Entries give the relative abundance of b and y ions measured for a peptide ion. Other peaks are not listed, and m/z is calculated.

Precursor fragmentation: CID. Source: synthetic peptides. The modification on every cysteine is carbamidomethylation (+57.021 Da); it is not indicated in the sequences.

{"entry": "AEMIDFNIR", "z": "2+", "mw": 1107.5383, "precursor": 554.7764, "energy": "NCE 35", "peak_mz": [175.119,201.087,288.203,332.127,389.216,402.246,445.212,454.737,519.258,549.314,560.238,664.341,707.307,777.425,821.350,908.466,934.434,1037.508], "I": [3,25,6,31,1,13,28,65,4,20,2,100,7,60,3,64,6,1], "annotation": ["y1","b2","y2","b3","y6++","y3","b4","y7++","y8++","y4","b5","y5","b6","y6","b7","y7","b8","y8"]}

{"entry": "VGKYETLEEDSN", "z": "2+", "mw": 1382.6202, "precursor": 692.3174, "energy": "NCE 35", "peak_mz": [220.093,285.192,335.120,396.219,448.255,460.740,464.162,525.261,577.298,582.775,593.205,614.272,626.291,642.783,678.346,706.289,791.430,807.337,920.472,936.379,1049.515,1099.443,1164.542,1227.538,1251.574,1284.559], "I": [4,6,7,1,12,2,19,5,65,34,35,1,39,5,29,11,100,28,74,4,38,8,26,2,6,3], "annotation": ["y2","b3","y3","b7++","b4","b8++","y4","b9++","b5","b10++","y5","y10++","b11++","y11++","b6","y6","b7","y7","b8","y8","b9","y9","b10","y10","b11","y11"]}

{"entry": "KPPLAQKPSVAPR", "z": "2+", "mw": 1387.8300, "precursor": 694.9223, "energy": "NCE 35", "peak_mz": [226.155,272.172,318.197,323.208,343.209,377.732,382.245,436.292,441.761,442.277,474.287,477.280,507.329,529.309,533.822,559.340,582.348,607.866,626.362,630.875,635.388,754.457,763.482,860.535,882.516,947.567,953.553,1046.636,1066.637,1117.673,1163.690,1214.726,1260.742], "I": [2,1,1,1,1,1,1,1,1,1,1,1,3,1,1,1,17,1,15,100,5,5,6,1,6,1,5,1,4,1,16,1,1], "annotation": ["b2","y2","b6++","b3","y3","y7++","b7++","b4","y8++","y4","b9++","y9++","b5","y5","y10++","b11++","y11++","b12++","y6","y12++","b6","y7","b7","b8","y8","b9","y9","b10","y10","b11","y11","b12","y12"]}

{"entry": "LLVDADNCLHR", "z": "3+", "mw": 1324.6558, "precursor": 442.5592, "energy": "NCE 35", "peak_mz": [175.119,213.135,227.175,293.150,312.178,326.244,350.171,407.685,425.262,500.717,512.308,550.251,576.279,585.293,606.793,627.335,699.336,741.378,814.362,885.400,901.408,1000.427,1014.492], "I": [1,1,16,1,1,2,3,2,8,12,1,100,1,1,13,1,1,1,1,1,1,1,1], "annotation": ["y1","y3++","b2","y4++","y2","b3","y5++","y6++","y3","y8++","b5","y9++","b10++","y4","y10++","b6","y5","b7","y6","y7","b8","y8","b9"]}

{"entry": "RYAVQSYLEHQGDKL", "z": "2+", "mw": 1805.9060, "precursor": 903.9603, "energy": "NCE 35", "peak_mz": [260.197,320.172,375.224,391.209,432.245,470.248,490.277,491.261,551.780,555.783,560.304,595.296,618.336,624.312,659.325,688.341,697.363,705.368,716.852,744.378,774.365,825.910,826.405,838.413,868.431,939.489,981.515,1102.553,1110.558,1189.585,1247.617,1317.643,1375.675,1416.712,1432.697,1487.749,1547.724,1650.812], "I": [2,1,1,2,6,1,5,1,1,1,5,1,9,10,3,28,31,6,10,2,100,2,9,96,18,6,22,4,66,6,38,2,16,1,2,1,13,2], "annotation": ["y2","b2","y3","b3","y4","y8++","b4","b8++","y9++","b9++","y5","y10++","b5","b10++","y11++","b11++","y6","b6","b12++","y13++","b13++","y14++","y7","b14++","b7","y8","b8","y9","b9","y10","b10","y11","b11","y12","b12","y13","b13","y14"]}

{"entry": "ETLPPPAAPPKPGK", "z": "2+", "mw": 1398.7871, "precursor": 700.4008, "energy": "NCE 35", "peak_mz": [204.134,231.098,301.187,344.182,383.235,429.282,431.761,441.234,480.287,526.335,528.814,538.287,550.311,585.356,623.388,627.348,635.340,635.880,694.425,706.377,765.462,777.414,862.515,874.467,959.567,1056.620,1099.615,1169.704,1253.689,1270.752], "I": [1,1,4,1,1,1,5,1,6,1,100,1,1,6,15,1,2,2,2,1,1,6,4,1,9,12,3,1,1,1], "annotation": ["y2","b2","y3","b3","y8++","y4","y9++","b4","y10++","y5","y11++","b5","b11++","y12++","y6","b13++","b6","y13++","y7","b7","y8","b8","y9","b9","y10","y11","b11","y12","b13","y13"]}